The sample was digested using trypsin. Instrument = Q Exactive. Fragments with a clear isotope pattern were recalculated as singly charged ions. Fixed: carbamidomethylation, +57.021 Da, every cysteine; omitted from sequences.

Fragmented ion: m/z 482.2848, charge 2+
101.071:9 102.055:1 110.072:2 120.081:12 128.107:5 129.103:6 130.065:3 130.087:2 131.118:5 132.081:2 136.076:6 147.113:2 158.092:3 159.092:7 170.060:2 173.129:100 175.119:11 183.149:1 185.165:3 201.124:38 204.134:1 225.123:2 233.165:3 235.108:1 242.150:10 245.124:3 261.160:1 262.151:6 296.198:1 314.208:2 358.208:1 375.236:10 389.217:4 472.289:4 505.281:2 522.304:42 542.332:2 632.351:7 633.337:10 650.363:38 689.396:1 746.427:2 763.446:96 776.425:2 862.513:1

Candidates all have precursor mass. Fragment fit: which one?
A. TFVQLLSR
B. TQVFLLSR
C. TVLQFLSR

C (TVLQFLSR).

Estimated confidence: near certain, 99%
Labelled peaks: {"101.071": "immonium Q", "120.081": "immonium F", "158.092": "y1-17", "173.129": "a2", "175.119": "y1", "201.124": "b2", "233.165": "internal-FL-28", "242.150": "internal-LQ", "245.124": "y2-17", "261.160": "internal-FL", "262.151": "y2", "296.198": "b3-18", "314.208": "b3", "358.208": "y3-17", "375.236": "y3", "389.217": "internal-LQF", "505.281": "y4-17", "522.304": "y4", "632.351": "y5-18", "633.337": "y5-17", "650.363": "y5", "746.427": "y6-17", "763.446": "y6", "862.513": "y7"}